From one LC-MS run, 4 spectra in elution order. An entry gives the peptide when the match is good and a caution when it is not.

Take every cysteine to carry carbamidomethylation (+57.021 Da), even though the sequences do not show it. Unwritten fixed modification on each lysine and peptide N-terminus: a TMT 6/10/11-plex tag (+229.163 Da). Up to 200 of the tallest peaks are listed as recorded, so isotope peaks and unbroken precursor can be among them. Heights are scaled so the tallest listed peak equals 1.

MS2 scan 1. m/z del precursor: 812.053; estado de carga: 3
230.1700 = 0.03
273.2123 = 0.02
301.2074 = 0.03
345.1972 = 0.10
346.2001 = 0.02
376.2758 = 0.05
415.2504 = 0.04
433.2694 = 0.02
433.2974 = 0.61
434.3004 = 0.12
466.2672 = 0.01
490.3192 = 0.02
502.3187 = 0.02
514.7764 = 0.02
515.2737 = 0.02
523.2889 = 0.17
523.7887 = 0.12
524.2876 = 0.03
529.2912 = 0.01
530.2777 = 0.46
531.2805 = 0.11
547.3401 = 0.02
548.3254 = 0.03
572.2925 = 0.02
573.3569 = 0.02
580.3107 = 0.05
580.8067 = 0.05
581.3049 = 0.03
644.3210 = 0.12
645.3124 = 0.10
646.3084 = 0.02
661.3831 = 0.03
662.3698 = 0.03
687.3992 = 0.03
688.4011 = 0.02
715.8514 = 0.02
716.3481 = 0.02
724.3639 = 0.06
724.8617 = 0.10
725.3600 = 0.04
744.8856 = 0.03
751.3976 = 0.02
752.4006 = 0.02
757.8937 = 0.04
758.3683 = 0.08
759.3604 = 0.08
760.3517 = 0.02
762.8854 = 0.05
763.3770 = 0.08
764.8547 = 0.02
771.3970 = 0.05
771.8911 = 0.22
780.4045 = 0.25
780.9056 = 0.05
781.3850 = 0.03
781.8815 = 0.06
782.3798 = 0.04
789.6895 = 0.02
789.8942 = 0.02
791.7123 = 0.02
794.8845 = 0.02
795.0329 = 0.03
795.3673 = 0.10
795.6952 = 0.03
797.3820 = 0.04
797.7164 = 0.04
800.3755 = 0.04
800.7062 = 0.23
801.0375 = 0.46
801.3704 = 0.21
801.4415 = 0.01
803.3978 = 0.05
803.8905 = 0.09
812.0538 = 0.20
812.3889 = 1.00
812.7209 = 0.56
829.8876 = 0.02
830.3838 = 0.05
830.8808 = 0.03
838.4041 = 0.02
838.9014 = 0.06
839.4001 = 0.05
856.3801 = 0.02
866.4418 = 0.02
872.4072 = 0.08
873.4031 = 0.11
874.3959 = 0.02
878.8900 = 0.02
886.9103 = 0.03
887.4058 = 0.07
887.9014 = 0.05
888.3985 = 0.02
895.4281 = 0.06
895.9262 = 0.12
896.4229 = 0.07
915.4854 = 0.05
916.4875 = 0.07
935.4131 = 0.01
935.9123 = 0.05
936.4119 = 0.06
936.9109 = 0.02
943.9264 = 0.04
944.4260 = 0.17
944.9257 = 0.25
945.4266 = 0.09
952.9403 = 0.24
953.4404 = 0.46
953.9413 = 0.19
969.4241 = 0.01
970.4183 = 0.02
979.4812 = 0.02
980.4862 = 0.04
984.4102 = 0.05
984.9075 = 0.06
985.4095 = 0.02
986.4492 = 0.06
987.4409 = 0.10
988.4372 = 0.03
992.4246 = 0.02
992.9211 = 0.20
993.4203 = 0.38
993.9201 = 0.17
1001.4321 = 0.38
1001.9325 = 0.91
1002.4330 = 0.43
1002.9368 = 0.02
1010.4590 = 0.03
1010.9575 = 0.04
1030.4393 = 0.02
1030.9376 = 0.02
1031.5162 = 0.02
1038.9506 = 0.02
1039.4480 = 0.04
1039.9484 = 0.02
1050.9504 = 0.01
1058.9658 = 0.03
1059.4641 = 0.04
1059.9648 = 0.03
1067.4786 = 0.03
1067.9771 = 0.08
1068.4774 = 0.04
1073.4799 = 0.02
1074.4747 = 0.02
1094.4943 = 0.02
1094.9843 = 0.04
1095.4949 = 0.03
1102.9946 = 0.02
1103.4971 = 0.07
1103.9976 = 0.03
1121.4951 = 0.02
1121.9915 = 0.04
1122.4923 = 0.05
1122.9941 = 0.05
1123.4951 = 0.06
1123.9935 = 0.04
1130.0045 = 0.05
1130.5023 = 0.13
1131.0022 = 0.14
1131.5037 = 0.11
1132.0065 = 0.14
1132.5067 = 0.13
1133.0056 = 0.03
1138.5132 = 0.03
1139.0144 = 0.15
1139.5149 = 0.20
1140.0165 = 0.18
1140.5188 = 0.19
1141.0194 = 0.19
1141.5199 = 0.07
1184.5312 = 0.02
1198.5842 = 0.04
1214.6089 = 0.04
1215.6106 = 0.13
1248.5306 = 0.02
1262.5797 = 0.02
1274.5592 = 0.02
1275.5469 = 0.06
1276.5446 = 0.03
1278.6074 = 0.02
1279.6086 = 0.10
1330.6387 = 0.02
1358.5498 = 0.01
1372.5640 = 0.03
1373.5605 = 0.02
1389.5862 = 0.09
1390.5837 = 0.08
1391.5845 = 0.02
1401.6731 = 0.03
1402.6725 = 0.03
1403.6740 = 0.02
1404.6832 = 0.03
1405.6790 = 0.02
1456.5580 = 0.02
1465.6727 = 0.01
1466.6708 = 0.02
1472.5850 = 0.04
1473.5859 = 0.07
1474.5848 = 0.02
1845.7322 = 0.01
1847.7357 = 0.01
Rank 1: ANDNNNNSSNNNRNNN(deam)GK
ID confidence: probable, 95%
Not ruled out: none
Matched intensity: 44% | Stretches of unproven order: S9-N10, N11-R13
Fragment assignments: y1 376.2758, y2 433.2974, y3 548.3254, y4 662.3698, y8++ 580.8067, y11++ 724.8617, y12++ 781.8815, y13++ 838.9014, y14++ 895.9262, y15++ 952.9403, y16++ 1010.4590, y17++ 1067.4786, b1 301.2074, b2 415.2504, b3 530.2777, b4 644.3210, b5 758.3683, b6 872.4072, b7 986.4492, b8 1073.4799, b10 1274.5592, b13++ 829.8876, b14++ 886.9103, b15++ 943.9264, b16++ 1001.4321, y6-NH3 915.4854, y7-NH3++ 515.2737, y8-NH3++ 572.2925, y11-H2O++ 715.8514, y11-NH3++ 716.3481, y13-NH3++ 830.3838, y14-NH3++ 887.4058, y15-NH3++ 944.4260, y16-NH3++ 1001.9325, y17-NH3++ 1058.9658, b7-NH3 969.4241, b15-NH3++ 935.4131, b16-H2O++ 992.4246, b16-NH3++ 992.9211, a1 273.2123, parent+++ 812.0538, whole tag 230.1700, y2 iso1 434.3004, b3 iso1 531.2805, y8++ iso1 581.3049, y11++ iso1 725.3600, y12++ iso1 782.3798, y13-NH3++ iso1 830.8808, y13++ iso1 839.4001, y14-NH3++ iso1 887.9014, y14-NH3++ iso2 888.3985, y14++ iso1 896.4229, y15-NH3++ iso1 944.9257, y15-NH3++ iso2 945.4266, y15++ iso1 953.4404, y15++ iso2 953.9413, b16-NH3++ iso1 993.4203, b16-NH3++ iso2 993.9201, y16-NH3++ iso1 1002.4330, y16-NH3++ iso2 1002.9368, y16++ iso1 1010.9575, y17-NH3++ iso1 1059.4641, y17-NH3++ iso2 1059.9648, b8 iso1 1074.4747

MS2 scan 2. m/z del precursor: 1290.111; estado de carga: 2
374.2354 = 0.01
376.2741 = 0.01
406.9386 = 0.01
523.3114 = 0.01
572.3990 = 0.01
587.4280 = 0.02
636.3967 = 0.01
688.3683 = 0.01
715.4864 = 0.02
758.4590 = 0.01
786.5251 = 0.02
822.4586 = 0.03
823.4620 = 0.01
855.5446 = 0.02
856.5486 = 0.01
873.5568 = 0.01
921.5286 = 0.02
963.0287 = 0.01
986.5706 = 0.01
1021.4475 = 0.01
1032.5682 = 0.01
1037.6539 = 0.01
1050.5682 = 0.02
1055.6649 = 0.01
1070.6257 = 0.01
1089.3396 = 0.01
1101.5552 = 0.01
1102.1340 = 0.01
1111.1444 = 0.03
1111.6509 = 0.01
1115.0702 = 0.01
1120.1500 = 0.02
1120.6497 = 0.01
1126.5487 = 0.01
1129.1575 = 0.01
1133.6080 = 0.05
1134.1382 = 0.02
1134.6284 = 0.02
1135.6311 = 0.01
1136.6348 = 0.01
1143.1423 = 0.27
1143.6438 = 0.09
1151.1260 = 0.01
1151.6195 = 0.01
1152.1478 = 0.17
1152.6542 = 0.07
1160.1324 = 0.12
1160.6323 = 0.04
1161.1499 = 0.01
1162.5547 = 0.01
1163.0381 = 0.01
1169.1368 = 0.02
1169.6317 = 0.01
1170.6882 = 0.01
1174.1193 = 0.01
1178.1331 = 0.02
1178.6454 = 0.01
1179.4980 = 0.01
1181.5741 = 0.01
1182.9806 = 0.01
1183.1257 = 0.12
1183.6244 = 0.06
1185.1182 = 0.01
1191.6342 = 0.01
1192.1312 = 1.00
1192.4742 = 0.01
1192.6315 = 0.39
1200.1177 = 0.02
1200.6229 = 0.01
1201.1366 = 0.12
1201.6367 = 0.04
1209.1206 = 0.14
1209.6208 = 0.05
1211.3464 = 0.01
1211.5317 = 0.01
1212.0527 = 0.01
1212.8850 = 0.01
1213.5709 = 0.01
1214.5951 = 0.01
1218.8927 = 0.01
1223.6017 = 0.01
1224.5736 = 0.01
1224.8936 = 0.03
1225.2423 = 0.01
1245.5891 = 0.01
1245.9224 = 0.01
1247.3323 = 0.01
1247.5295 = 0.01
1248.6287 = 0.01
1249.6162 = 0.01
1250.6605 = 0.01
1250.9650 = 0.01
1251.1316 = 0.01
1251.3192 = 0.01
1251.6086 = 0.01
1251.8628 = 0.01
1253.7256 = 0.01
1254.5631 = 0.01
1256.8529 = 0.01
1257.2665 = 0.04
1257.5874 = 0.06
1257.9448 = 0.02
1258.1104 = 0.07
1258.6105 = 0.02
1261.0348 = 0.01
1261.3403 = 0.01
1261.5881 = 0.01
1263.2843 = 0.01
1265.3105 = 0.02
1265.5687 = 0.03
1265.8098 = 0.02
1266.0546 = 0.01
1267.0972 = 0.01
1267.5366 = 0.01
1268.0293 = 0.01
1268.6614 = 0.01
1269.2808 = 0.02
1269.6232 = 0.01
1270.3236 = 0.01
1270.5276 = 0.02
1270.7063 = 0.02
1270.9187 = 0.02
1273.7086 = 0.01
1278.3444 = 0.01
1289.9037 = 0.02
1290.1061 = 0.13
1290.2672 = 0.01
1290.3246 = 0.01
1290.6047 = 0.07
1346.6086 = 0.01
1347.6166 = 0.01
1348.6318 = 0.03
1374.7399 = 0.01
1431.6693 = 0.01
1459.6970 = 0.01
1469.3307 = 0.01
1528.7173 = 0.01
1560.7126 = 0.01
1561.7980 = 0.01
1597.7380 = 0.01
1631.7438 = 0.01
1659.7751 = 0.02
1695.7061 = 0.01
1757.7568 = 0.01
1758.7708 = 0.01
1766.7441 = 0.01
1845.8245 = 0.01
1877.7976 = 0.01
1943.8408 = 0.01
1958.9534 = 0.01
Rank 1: KQAS(ph)S(ph)IDT(ph)EVGEIM(ox)K
ID confidence: probable, 90%
Not ruled out: none
Matched intensity: 16% | Stretches of unproven order: G11-E12
Fragment assignments: y1 376.2741, y2 523.3114, y3 636.3967, y5 822.4586, y6 921.5286, y7 1050.5682, y9 1346.6086, y10 1459.6970, b1 587.4280, b2 715.4864, b3 786.5251, b7 1348.6318, b10 1757.7568, y3-CH4SO 572.3990, y5-CH4SO 758.4590, y7-CH4SO 986.5706, y7-H2O 1032.5682, y8-H3PO4 1133.6080, y8-H2O 1213.5709, y9-H3PO4 1248.6287, y11-H3PO4 1528.7173, y12-H3PO4 1695.7061, y13-H3PO4 1766.7441, b4-H3PO4 855.5446, b7-H3PO4 1250.6605, b8-H3PO4 1431.6693, b9-H3PO4 1560.7126, b10-H3PO4 1659.7751, parent-CH4SO++ 1258.1104, parent++ 1290.1061, y5 iso1 823.4620, b4-H3PO4 iso1 856.5486, parent-CH4SO++ iso1 1258.6105, parent++ iso1 1290.6047, y9 iso1 1347.6166, b10 iso1 1758.7708

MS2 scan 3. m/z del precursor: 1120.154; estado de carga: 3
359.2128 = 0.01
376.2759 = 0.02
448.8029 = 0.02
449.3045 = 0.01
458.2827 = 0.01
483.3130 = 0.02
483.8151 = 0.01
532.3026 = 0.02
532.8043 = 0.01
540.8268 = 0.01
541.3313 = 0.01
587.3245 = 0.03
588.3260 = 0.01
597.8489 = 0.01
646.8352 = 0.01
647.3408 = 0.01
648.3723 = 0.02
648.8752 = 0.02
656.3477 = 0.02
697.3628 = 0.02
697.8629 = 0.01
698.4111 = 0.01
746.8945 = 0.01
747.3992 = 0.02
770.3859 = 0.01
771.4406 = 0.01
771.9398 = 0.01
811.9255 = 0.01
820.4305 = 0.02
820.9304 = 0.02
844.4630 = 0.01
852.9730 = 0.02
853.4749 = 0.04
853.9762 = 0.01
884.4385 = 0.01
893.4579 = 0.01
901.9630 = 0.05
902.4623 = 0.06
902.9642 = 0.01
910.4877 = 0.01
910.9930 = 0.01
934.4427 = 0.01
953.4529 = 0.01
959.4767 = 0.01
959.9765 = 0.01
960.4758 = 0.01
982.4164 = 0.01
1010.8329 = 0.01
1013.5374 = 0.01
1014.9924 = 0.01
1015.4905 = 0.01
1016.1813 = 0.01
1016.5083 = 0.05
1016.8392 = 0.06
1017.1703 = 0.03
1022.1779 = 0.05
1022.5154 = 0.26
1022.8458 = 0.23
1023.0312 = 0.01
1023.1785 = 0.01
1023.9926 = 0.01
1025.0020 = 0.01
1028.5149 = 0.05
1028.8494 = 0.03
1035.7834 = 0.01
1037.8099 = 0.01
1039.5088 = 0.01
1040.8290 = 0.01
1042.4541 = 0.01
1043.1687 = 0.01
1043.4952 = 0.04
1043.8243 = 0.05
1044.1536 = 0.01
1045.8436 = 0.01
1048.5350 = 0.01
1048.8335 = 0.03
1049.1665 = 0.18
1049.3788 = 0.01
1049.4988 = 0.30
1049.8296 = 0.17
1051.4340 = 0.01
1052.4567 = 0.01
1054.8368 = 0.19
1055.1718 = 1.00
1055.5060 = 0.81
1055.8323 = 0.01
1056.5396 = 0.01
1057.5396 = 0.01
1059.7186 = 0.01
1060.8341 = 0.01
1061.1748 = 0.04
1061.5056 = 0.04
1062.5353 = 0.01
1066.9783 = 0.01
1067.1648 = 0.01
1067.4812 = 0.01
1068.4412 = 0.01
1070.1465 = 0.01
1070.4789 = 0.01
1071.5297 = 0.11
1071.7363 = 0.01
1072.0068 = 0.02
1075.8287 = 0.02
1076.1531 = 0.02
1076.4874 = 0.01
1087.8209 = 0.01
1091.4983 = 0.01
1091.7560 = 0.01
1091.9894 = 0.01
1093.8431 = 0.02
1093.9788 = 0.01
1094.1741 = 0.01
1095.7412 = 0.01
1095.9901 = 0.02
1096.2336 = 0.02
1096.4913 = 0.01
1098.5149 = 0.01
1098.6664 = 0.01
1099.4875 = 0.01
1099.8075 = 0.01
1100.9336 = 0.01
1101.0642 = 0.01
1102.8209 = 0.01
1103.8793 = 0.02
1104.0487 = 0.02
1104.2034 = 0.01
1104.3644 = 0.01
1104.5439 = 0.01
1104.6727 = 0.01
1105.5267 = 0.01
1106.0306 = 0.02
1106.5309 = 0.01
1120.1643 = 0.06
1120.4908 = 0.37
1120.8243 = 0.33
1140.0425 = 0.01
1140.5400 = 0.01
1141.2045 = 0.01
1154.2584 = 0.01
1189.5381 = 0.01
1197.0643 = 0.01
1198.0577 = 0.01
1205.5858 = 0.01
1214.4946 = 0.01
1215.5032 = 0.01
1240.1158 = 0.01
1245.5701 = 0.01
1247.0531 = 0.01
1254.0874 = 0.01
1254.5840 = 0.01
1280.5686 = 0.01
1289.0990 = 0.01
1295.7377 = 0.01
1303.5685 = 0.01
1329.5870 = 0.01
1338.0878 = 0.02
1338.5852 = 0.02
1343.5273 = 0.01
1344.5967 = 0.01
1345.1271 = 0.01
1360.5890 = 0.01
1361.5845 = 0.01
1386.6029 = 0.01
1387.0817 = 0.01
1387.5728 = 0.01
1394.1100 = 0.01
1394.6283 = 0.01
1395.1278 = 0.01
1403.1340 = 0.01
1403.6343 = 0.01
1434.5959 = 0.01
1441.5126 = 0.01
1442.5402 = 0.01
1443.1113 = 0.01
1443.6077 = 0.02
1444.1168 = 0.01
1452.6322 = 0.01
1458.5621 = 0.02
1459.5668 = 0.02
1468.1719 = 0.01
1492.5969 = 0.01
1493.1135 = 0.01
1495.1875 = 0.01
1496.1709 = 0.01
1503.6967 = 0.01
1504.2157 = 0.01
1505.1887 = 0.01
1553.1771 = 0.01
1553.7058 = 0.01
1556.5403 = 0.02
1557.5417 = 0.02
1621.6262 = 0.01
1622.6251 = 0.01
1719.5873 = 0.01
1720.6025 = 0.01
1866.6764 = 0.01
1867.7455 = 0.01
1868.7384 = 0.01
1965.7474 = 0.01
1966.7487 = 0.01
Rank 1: EVES(ph)NNS(ph)YEDYFVTNDS(ph)YKK
ID confidence: probable, 85%
Not ruled out: none
Matched intensity: 15% | Stretches of unproven order: S4-N6, N15-D16, Y18-K19
Fragment assignments: y1 376.2759, y3++ 448.8029, y4++ 532.3026, y6++ 646.8352, y7++ 697.3628, y8++ 746.8945, y9++ 820.4305, y10++ 901.9630, y11++ 959.4767, y12++ 1023.9926, y13++ 1105.5267, b1 359.2128, b2 458.2827, b3 587.3245, b6 982.4164, b9 1441.5126, b10 1556.5403, b12 1866.6764, b13 1965.7474, y4-H3PO4++ 483.3130, y5-H3PO4++ 540.8268, y6-H3PO4++ 597.8489, y7-H3PO4 1295.7377, y7-H3PO4++ 648.3723, y9-H3PO4++ 771.4406, y10-H3PO4++ 852.9730, y11-H3PO4++ 910.4877, y12-H2O++ 1014.9924, y12-NH3++ 1015.4905, y13-H3PO4++ 1056.5396, y14-H3PO4++ 1140.0425, y15-H3PO4++ 1197.0643, y16-H3PO4++ 1254.0874, b4-H3PO4 656.3477, b5-H3PO4 770.3859, b6-H3PO4 884.4385, b7-H3PO4 1051.4340, b8-H3PO4 1214.4946, b9-H3PO4 1343.5273, b10-H3PO4 1458.5621, b11-H3PO4 1621.6262, b19-H3PO4++ 1443.1113, y3++ iso1 449.3045, y4-H3PO4++ iso1 483.8151, y4++ iso1 532.8043, y5-H3PO4++ iso1 541.3313, b3 iso1 588.3260, y6++ iso1 647.3408, y7-H3PO4++ iso1 648.8752, y7++ iso1 697.8629, y8++ iso1 747.3992, y9-H3PO4++ iso1 771.9398, y9++ iso1 820.9304, y10-H3PO4++ iso1 853.4749, y10-H3PO4++ iso2 853.9762, y10++ iso1 902.4623, y10++ iso2 902.9642, y11-H3PO4++ iso1 910.9930, y11++ iso1 959.9765, y11++ iso2 960.4758, y13++ iso1 1106.0306, y13++ iso2 1106.5309, y14-H3PO4++ iso1 1140.5400, b8-H3PO4 iso1 1215.5032, y16-H3PO4++ iso1 1254.5840, b19-H3PO4++ iso1 1443.6077, b19-H3PO4++ iso2 1444.1168, b10-H3PO4 iso1 1459.5668, b10 iso1 1557.5417, b11-H3PO4 iso1 1622.6251, b13 iso1 1966.7487

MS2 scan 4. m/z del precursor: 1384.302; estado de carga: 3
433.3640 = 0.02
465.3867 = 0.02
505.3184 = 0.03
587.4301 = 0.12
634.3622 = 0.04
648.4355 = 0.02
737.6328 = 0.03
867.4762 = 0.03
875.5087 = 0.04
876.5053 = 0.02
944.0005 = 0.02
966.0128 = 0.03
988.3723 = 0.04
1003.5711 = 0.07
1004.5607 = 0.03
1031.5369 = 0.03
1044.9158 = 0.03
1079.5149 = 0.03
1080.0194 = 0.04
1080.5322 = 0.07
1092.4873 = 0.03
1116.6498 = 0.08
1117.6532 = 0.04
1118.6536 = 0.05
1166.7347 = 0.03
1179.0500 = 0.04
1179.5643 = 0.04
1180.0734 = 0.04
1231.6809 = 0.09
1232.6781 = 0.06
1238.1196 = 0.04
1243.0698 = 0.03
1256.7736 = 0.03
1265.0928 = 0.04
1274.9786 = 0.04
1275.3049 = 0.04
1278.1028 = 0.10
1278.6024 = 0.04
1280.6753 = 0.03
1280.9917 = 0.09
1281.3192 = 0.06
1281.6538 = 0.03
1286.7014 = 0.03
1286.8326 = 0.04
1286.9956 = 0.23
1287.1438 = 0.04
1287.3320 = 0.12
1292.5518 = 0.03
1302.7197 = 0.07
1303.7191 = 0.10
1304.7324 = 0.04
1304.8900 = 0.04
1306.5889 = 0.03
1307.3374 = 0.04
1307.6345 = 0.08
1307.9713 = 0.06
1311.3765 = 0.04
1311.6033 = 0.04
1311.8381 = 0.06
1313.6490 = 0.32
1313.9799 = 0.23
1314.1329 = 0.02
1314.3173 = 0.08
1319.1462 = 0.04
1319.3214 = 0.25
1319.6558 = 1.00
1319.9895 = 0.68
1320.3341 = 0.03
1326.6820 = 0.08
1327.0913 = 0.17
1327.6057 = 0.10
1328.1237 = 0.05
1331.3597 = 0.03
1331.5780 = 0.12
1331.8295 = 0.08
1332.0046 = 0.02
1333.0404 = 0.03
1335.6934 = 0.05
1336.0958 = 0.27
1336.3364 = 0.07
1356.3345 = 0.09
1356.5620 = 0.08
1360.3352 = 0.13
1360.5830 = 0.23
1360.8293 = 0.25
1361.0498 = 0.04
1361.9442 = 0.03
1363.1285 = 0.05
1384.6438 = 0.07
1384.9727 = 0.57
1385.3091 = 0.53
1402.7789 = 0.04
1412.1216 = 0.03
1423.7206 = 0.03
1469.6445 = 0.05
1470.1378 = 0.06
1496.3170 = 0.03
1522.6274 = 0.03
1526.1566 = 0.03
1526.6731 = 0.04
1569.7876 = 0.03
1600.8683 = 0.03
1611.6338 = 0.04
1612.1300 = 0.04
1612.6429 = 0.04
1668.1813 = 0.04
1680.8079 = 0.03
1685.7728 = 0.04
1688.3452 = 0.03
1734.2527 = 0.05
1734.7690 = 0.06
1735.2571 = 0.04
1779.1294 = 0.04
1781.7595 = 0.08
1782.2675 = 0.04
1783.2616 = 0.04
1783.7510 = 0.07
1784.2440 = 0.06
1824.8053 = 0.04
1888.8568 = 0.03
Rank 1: KPLS(ph)IEESFENSEES(ph)EES(ph)VADIQQLEEK
ID confidence: outside chance, 20%
Not ruled out: KPLSIEESFENS(ph)EES(ph)EES(ph)VADIQQLEEK, outside chance, 20%; KPLSIEES(ph)FENSEES(ph)EES(ph)VADIQQLEEK, outside chance, 20%
The fragments leave the site open.
Fragment assignments, taking the likeliest candidate: y2 505.3184, y3 634.3622, y5 875.5087, y6 1003.5711, y7 1116.6498, y8 1231.6809, y9 1302.7197, b1 587.4301, b14++ 1079.5149, y12-NH3 1680.8079, y20-NH3++ 1356.5620, b13-H3PO4++ 966.0128, b17-H3PO4++ 1243.0698, y5 iso1 876.5053, b14++ iso1 1080.0194, y7 iso1 1117.6532, y7 iso2 1118.6536, y8 iso1 1232.6781, y9 iso1 1303.7191, y9 iso2 1304.7324

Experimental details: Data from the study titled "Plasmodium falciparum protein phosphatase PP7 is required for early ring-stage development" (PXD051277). Organism of origin: Plasmodium falciparum 3D7. Saponin-lysed schizont pellets, urea lysis, LysC/trypsin digestion, TMT10plex labelling and pooling, SMOAC (TiO2 then Fe-NTA) phosphopeptide enrichment, basic reversed-phase fractionation; Orbitrap Eclipse with HCD MS2 or SPS-MS3 acquisition. Experimental condition: strain: 3D7 DiCre PP7-HA:loxP; material: schizonts (saponin-lysed parasite pellet); medium: RPMI 1640 with Albumax II in human erythrocytes; extract: SMOAC phosphopeptide enrichment, basic reversed-phase fractionation; tmt channels: vehicle (DMSO) vs rapamycin-induced PP7 disruption, 5 each; fraction: fraction 4. Protease used: trypsin. For these measurements the instrument was Orbitrap Eclipse and fragmentation was done by CID.